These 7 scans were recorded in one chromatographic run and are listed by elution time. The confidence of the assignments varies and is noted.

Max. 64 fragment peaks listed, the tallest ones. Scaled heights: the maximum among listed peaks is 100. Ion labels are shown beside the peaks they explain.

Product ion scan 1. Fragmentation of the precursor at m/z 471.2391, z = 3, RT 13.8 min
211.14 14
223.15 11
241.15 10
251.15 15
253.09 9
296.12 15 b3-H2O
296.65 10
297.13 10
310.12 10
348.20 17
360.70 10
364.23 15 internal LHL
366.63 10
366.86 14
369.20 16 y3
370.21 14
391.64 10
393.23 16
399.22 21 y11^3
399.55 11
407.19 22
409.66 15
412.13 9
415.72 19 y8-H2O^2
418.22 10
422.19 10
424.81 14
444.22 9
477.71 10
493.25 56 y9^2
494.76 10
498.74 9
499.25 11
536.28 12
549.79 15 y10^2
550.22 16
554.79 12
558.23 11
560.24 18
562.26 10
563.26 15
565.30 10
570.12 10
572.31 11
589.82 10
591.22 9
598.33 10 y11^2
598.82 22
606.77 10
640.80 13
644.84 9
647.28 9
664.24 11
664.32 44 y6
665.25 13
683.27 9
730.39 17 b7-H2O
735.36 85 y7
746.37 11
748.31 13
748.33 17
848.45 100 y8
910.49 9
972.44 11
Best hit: DTPLHLAASHGHR
Match probability: 0.99
Modifications: none
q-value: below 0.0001
Residues whose order the peaks leave open: D1-T2, A8-H10, G11-R13

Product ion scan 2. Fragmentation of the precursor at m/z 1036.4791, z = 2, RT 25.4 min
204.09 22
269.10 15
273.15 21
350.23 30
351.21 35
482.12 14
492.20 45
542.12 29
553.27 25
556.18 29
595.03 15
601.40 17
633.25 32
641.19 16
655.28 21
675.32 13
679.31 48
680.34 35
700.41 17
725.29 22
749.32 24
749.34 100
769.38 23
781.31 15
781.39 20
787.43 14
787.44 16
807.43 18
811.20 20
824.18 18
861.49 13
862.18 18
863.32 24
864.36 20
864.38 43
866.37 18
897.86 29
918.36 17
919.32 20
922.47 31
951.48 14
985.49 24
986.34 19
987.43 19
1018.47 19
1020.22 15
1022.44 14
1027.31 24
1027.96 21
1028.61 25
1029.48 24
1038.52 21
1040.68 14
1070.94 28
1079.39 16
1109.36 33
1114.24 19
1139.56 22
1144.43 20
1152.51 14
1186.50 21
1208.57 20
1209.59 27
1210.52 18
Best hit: none found

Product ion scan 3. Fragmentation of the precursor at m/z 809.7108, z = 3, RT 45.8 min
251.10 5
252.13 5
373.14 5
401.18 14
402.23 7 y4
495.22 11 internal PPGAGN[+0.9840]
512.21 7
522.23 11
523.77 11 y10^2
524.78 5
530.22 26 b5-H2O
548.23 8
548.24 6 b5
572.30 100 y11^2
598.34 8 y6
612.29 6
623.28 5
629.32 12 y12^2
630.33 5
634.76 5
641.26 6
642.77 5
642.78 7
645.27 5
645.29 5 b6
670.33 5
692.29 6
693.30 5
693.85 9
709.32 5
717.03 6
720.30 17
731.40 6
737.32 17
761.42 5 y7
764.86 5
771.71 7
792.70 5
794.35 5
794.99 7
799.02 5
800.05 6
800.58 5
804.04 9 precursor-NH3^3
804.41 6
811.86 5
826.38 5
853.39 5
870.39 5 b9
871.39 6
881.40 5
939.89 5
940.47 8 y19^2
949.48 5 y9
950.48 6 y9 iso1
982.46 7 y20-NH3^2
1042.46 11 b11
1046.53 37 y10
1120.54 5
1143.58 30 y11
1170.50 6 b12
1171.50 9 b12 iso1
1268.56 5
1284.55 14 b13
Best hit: EPGYTPPGAGN[+0.9840]QNPPGMYPVTGPK
Match probability: 0.75
Competing matches: EPGYTPPGAGNQ[+0.9840]NPPGMYPVTGPK (prob. 0.10)

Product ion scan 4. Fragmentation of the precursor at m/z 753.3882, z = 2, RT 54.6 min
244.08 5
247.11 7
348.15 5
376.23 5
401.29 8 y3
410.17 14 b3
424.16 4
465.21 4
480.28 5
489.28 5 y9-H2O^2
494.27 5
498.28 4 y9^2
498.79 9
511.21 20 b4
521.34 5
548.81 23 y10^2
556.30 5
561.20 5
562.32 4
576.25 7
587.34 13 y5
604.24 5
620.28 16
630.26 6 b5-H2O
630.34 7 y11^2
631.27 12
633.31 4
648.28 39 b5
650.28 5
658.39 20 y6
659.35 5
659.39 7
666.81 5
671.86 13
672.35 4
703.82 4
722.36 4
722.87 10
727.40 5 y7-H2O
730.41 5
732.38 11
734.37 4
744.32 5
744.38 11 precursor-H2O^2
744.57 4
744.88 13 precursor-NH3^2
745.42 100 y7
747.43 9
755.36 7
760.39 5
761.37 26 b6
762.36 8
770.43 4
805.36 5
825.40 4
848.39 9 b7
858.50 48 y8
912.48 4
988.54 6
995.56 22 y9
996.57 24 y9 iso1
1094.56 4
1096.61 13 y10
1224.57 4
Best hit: [+26.0157]-YGYTHLSAGELLR
Match probability: 0.70

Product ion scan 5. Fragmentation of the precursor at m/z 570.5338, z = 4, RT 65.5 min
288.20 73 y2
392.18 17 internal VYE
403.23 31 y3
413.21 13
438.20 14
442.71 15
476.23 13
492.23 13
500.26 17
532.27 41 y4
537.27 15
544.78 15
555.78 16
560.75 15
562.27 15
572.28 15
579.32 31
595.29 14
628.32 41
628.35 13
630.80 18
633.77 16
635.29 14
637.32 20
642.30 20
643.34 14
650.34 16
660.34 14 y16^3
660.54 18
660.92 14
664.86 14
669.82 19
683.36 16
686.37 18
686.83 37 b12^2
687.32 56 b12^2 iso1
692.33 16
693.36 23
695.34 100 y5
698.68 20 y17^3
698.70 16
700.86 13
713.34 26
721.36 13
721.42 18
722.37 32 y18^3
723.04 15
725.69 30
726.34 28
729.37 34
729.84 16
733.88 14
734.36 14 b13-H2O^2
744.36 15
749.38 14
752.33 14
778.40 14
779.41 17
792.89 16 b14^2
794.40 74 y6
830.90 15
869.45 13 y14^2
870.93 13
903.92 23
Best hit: NADLQVLKPEPELVYEDLR with a calcium ion in place of two protons (+37.947 Da) (unlocalised)
Match probability: 0.90

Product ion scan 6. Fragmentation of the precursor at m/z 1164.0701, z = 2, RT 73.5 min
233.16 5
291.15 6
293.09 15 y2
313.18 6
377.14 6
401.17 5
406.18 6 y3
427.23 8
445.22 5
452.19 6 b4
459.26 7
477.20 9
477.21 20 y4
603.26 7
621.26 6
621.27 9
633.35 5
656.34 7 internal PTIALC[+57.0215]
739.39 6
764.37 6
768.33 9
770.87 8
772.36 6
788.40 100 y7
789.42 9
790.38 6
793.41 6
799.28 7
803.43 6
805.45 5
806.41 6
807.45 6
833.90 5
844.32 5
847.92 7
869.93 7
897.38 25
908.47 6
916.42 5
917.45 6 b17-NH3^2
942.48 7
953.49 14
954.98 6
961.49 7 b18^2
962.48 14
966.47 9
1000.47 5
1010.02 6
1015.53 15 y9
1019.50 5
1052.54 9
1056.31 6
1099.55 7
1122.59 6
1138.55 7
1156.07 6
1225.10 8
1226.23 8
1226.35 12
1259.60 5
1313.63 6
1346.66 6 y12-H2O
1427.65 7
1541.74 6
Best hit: ADHQPLTEASYVNLPTIALC[+57.0215]N
Match probability: 0.75

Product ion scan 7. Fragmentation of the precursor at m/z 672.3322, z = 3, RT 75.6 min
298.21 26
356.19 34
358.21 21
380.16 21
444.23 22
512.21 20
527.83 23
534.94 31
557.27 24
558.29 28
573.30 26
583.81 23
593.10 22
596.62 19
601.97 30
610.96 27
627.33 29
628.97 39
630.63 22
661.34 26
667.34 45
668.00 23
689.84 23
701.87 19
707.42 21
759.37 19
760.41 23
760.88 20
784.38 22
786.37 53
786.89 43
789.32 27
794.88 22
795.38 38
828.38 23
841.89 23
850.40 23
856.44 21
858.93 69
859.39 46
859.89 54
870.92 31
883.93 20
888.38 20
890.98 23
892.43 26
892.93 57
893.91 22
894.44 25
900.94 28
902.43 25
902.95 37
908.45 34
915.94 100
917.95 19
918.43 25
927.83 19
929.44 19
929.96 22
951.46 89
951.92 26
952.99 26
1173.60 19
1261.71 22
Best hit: no confident match

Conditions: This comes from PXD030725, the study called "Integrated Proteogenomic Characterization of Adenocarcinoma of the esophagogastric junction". In terms of species, the sample is from Homo sapiens. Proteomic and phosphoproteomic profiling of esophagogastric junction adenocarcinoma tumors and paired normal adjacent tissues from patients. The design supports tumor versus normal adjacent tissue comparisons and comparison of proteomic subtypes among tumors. Tissue ground under liquid nitrogen, lysed, TCA precipitated, trypsin digested; phosphopeptides enriched by IMAC; nanoElute reversed-phase gradient, timsTOF Pro in PASEF mode. The sample: material: esophagogastric junction tissue. The protein sample was treated with trypsin for digestion.